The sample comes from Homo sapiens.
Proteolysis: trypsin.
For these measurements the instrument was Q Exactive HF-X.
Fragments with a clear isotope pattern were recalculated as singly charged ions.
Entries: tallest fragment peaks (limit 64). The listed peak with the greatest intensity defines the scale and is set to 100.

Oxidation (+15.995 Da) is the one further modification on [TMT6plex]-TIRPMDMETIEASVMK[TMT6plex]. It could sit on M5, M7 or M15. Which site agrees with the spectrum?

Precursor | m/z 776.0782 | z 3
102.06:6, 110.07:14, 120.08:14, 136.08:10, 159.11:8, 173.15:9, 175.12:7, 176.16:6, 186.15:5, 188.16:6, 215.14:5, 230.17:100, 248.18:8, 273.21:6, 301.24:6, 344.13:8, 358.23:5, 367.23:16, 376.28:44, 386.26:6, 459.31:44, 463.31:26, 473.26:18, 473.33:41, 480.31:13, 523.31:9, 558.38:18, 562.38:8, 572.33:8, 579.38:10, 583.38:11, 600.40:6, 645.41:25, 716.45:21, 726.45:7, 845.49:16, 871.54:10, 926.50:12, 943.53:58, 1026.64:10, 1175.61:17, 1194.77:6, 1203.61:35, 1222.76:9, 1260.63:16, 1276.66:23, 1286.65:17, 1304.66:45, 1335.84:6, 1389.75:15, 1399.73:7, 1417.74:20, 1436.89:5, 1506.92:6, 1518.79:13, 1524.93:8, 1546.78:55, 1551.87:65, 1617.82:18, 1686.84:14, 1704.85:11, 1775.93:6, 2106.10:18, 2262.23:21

The assignment to M15 agrees with b(8) at 1203.61, b(9) at 1304.66 and b(11) at 1546.78, while the assignment to M7 does not. Ion evidence (b(6) at 943.53, b(9) at 1304.66 and b(11) at 1546.78) fits M15, not M5. M15 bears the modification, and the peptide is [TMT6plex]-TIRPMDMETIEASVM[Oxidation]K[TMT6plex].

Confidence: 0.99
Annotated peaks: 376.28 is y(1); 523.31 is y(2); 600.40 is b(3); 943.53 is b(6); 1203.61 is b(8); 1304.66 is b(9); 1417.74 is b(10); 1546.78 is b(11); 1617.82 is b(12); 1704.85 is b(13); 459.31 is y(2)-CH4SO; 558.38 is y(3)-CH4SO; 645.41 is y(4)-CH4SO; 716.45 is y(5)-CH4SO; 845.49 is y(6)-CH4SO; 583.38 is b(3)-NH3; 926.50 is b(6)-NH3; 1286.65 is b(9)-H2O; 1399.73 is b(10)-H2O; 1686.84 is b(13)-H2O; 1175.61 is a(8); 1276.66 is a(9); 1389.75 is a(10); 1518.79 is a(11); 344.13 is internal PMD; 102.06 is imm. E; 230.17 is whole tag